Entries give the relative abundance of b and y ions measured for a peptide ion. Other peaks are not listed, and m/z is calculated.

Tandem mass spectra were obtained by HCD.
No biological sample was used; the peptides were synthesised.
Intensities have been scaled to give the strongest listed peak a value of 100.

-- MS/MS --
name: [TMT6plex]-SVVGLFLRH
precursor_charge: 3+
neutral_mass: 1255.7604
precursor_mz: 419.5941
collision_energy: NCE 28
156.0768; 14 <y1>
213.1346; 2 <y3++>
286.6688; 15 <y4++>
312.1779; 5 <y2>
317.2022; 4 <b1>
343.2108; 4 <y5++>
371.7216; 5 <y6++>
416.2707; 43 <b2>
421.2558; 1 <y7++>
425.2619; 27 <y3>
515.3391; 11 <b3>
551.3527; 9 <b8++>
572.3605; 100 <b4>
685.4446; 26 <b5>
742.4359; 25 <y6>
832.5130; 3 <b6>

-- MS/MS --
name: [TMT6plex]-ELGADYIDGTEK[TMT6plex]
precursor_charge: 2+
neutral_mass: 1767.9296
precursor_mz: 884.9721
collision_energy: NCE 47
359.2128; 100 <b1>
376.2757; 29 <y1>
472.2969; 19 <b2>
505.3183; 7 <y2>
529.3184; 23 <b3>
600.3555; 8 <b4>
606.3660; 2 <y3>
663.3875; 13 <y4>
715.3824; 47 <b5>
778.4144; 4 <y5>
878.4457; 4 <b6>
891.4985; 1 <y6>
1106.5568; 2 <b8>

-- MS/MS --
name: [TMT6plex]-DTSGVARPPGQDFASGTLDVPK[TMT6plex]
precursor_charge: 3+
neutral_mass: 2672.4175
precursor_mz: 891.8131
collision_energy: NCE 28
345.1971; 14 <b1>
376.2757; 13 <y1>
446.2448; 5 <b2>
458.7561; 11 <b7++>
473.3285; 88 <y2>
533.2769; 3 <b3>
572.3969; 68 <y3>
590.2983; 4 <b4>
648.3489; 3 <b11++>
687.4238; 12 <y4>
689.3668; 6 <b5>
705.8624; 77 <b12++>
760.4039; 5 <b6>
779.3966; 6 <b13++>
800.5079; 6 <y5>
814.9152; 11 <b14++>
858.4312; 10 <b15++>
879.4672; 17 <y15++>
886.9419; 4 <b16++>
901.5556; 2 <y6>
916.5049; 8 <b7>
937.4657; 8 <b17++>
958.5771; 4 <y7>
993.0363; 4 <y17++>
994.0078; 9 <b18++>
1045.6091; 3 <y8>
1051.5212; 100 <b19++>
1101.0554; 32 <b20++>
1114.5973; 4 <y20++>
1116.6462; 4 <y9>
1263.7146; 13 <y10>